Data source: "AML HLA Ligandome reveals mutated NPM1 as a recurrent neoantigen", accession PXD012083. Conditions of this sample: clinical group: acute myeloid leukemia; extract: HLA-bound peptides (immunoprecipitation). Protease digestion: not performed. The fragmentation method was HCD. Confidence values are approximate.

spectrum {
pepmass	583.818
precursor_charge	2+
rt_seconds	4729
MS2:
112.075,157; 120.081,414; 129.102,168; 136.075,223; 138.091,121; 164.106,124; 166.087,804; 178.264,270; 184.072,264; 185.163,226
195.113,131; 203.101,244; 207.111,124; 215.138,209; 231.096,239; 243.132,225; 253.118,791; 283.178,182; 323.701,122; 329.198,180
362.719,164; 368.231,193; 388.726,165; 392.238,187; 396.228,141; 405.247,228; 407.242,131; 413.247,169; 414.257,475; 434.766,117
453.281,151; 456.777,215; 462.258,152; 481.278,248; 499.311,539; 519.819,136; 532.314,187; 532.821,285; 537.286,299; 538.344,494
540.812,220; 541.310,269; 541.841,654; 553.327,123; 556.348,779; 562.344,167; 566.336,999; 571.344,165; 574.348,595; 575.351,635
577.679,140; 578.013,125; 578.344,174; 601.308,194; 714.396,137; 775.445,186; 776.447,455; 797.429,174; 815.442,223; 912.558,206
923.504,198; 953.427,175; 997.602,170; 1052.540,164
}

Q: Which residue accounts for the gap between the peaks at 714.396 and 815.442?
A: Gap of 101.046 observed, consistent with residue mass 101.048 for threonine (T).

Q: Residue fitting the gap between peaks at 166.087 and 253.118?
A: Measured gap 87.031 versus residue mass 87.032: a match to serine (S).

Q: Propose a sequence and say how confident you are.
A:
- TEIKEITVSF [very strong]

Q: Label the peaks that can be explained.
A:
y1+ 166.087
y2+ 253.118
imm(F) 120.081
a2+ 203.101
b2+ 231.096
b7+ 815.442
b5+ 601.308
b7-H2O+ 797.429
b6+ 714.396

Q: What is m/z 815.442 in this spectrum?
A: The m/z 815.442 peak is b7+, meaning the first 7 residues (TEIKEIT), charge 1+.

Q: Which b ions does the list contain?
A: b2, b5, b6 and b7.